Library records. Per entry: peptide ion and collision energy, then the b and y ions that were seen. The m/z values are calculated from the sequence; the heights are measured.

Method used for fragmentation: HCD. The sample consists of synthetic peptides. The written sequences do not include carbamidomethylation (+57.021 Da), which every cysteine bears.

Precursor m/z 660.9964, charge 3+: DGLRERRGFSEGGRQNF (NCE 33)
652.329 [100%] [b11++]
705.853 [68%] [y12++]
442.241 [46%] [b4]
442.246 [46%] [b7++]
678.332 [39%] [y6]
627.802 [37%] [y11++]
166.086 [37%] [y1]
571.283 [32%] [b5]
770.374 [30%] [y13++]
1098.496 [16%] [y10]
621.310 [15%] [y5]
709.350 [11%] [b13++]

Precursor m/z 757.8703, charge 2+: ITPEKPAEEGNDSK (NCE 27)
650.804 [100%] [y12++]
946.411 [29%] [y9]
701.328 [14%] [y13++]
1300.602 [12%] [y12]
215.139 [6%] [b2]
234.145 [6%] [y2]
537.757 [4%] [y10++]
1074.506 [4%] [y10]
1281.596 [2%] [b12]
649.279 [2%] [y6]
520.236 [2%] [y5]
1203.549 [1%] [y11]
849.358 [1%] [y8]
441.234 [1%] [b4]
602.278 [1%] [y11++]
778.321 [1%] [y7]
1368.628 [1%] [b13]
147.113 [1%] [y1]
569.329 [1%] [b5]
349.172 [1%] [y3]

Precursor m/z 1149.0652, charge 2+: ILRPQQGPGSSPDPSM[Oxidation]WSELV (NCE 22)
1033.984 [100%] [b19++]
1090.526 [100%] [b20++]
1333.686 [62%] [b13]
1121.606 [61%] [b11]
964.444 [53%] [y8]
1176.524 [50%] [y10]
383.277 [48%] [b3]
969.462 [34%] [b18++]
1561.684 [23%] [y15]
1263.556 [21%] [y11]
925.946 [21%] [b17++]
1914.854 [18%] [y18]
1504.662 [16%] [y14]
736.446 [16%] [b6]
793.468 [11%] [b7]
1035.981 [11%] [y19++]

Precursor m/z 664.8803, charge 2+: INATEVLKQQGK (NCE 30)
608.338 [100%] [y11++]
228.134 [83%] [b2]
701.430 [64%] [y6]
800.499 [56%] [y7]
929.541 [52%] [y8]
551.317 [51%] [y10++]
1030.589 [50%] [y9]
588.346 [48%] [y5]
1101.626 [47%] [y10]
299.171 [42%] [b3]
460.251 [30%] [y4]
515.798 [27%] [y9++]
204.134 [26%] [y2]
628.330 [18%] [b6]
332.193 [16%] [y3]
147.113 [12%] [y1]
1215.669 [12%] [y11]
400.219 [11%] [b4]
529.262 [9%] [b5]
1125.626 [8%] [b10]
563.317 [8%] [b10++]
997.568 [6%] [b9]
741.414 [6%] [b7]
1182.648 [5%] [b11]
465.274 [4%] [y8++]

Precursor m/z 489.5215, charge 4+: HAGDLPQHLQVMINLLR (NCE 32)
549.278 [100%] [b10++]
598.812 [73%] [b11++]
515.330 [67%] [y4]
628.414 [38%] [y5]
485.249 [28%] [b9++]
428.707 [23%] [b8++]
175.119 [18%] [y1]
401.287 [15%] [y3]
288.203 [15%] [y2]
209.103 [13%] [b2]
381.152 [12%] [b4]
494.236 [10%] [b5]
664.332 [10%] [b12++]
719.347 [9%] [b7]
759.455 [5%] [y6]
969.490 [4%] [b9]
856.406 [4%] [b8]
286.140 [2%] [b8+++]
201.147 [2%] [y3++]
266.125 [2%] [b3]

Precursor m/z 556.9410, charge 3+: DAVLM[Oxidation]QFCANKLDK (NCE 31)
692.342 [100%] [y11++]
187.071 [97%] [b2]
635.800 [82%] [y10++]
286.140 [38%] [b3]
741.876 [38%] [y12++]
147.113 [30%] [y1]
848.429 [27%] [y7]
995.498 [22%] [y8]
1123.556 [20%] [y9]
262.140 [19%] [y2]
688.399 [15%] [y6]
562.282 [15%] [y9++]
375.224 [11%] [y3]
617.362 [9%] [y5]
498.253 [8%] [y8++]
399.224 [3%] [b4]
424.718 [3%] [y7++]
503.319 [2%] [y4]

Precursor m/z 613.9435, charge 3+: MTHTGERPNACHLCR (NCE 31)
735.838 [100%] [y12++]
685.314 [63%] [y11++]
514.232 [60%] [y8++]
804.368 [54%] [y13++]
854.891 [14%] [y14++]
175.119 [11%] [y1]
592.282 [11%] [y9++]
370.154 [11%] [b3]
1027.456 [10%] [y8]
465.705 [10%] [y7++]
930.403 [7%] [y7]
233.095 [6%] [b2]

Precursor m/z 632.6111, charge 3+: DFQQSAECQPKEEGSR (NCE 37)
802.405 [100%] [y7]
689.307 [25%] [y12++]
577.258 [21%] [y5]
448.215 [19%] [y4]
319.172 [19%] [y3]
263.103 [18%] [b2]
545.751 [18%] [y9++]
610.272 [15%] [y10++]
175.119 [14%] [y1]
401.706 [14%] [y7++]
645.791 [13%] [y11++]
1090.495 [13%] [y9]
930.464 [11%] [y8]
705.353 [9%] [y6]
391.161 [9%] [b3]
1219.537 [5%] [y10]
753.336 [3%] [y13++]
1290.574 [2%] [y11]
1377.606 [2%] [y12]
519.220 [2%] [b4]
262.151 [2%] [y2]
465.736 [1%] [y8++]

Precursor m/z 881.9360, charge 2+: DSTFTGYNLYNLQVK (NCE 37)
764.430 [100%] [y6]
487.324 [81%] [y4]
601.367 [79%] [y5]
147.113 [66%] [y1]
246.181 [55%] [y2]
991.557 [50%] [y8]
1211.642 [50%] [y10]
374.240 [47%] [y3]
877.514 [33%] [y7]
1312.690 [32%] [y11]
304.114 [29%] [b3]
203.066 [26%] [b2]
1154.620 [8%] [y9]

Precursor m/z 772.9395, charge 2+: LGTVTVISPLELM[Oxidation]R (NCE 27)
974.534 [100%] [y8]
861.450 [90%] [y7]
1174.650 [55%] [y10]
774.418 [46%] [y6]
1073.602 [34%] [y9]
272.160 [18%] [b3]
1110.641 [17%] [b11]
571.345 [13%] [b6]
472.277 [9%] [b5]
371.229 [9%] [b4]
684.429 [4%] [b7]
435.238 [4%] [y3]
1273.718 [4%] [y11]
564.281 [3%] [y4]
771.461 [3%] [b8]
175.119 [3%] [y1]
171.113 [2%] [b2]
322.154 [2%] [y2]
677.365 [1%] [y5]
637.363 [1%] [y11++]
537.305 [1%] [y9++]
487.771 [1%] [y8++]
587.829 [1%] [y10++]
1431.788 [1%] [y13]

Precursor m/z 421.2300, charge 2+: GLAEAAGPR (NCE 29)
671.347 [100%] [y7]
471.267 [70%] [y5]
600.310 [49%] [y6]
171.113 [47%] [b2]
400.230 [32%] [y4]
329.193 [22%] [y3]
242.150 [16%] [b3]
175.119 [4%] [y1]
272.172 [3%] [y2]
371.193 [3%] [b4]
336.177 [2%] [y7++]
200.619 [1%] [y4++]
442.230 [1%] [b5]
236.137 [1%] [y5++]

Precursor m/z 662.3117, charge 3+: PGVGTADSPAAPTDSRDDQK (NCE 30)
1061.486 [100%] [y9]
531.247 [73%] [y9++]
155.081 [56%] [b2]
866.393 [53%] [y17++]
855.882 [39%] [b18++]
275.171 [35%] [y2]
650.810 [35%] [y12++]
254.150 [34%] [b3]
853.405 [34%] [b10]
694.326 [32%] [y13++]
685.315 [27%] [b8]
598.283 [27%] [b7]
944.438 [27%] [y19++]
566.765 [21%] [y10++]
147.113 [21%] [y1]
924.442 [21%] [b11]
837.882 [20%] [y16++]
748.358 [19%] [y6]
915.927 [19%] [y18++]
1300.613 [18%] [y12]
964.433 [17%] [y8]
751.840 [17%] [y14++]
311.171 [17%] [b4]
374.683 [15%] [y6++]
863.385 [14%] [y7]
1132.523 [11%] [y10]
412.219 [10%] [b5]
483.256 [6%] [b6]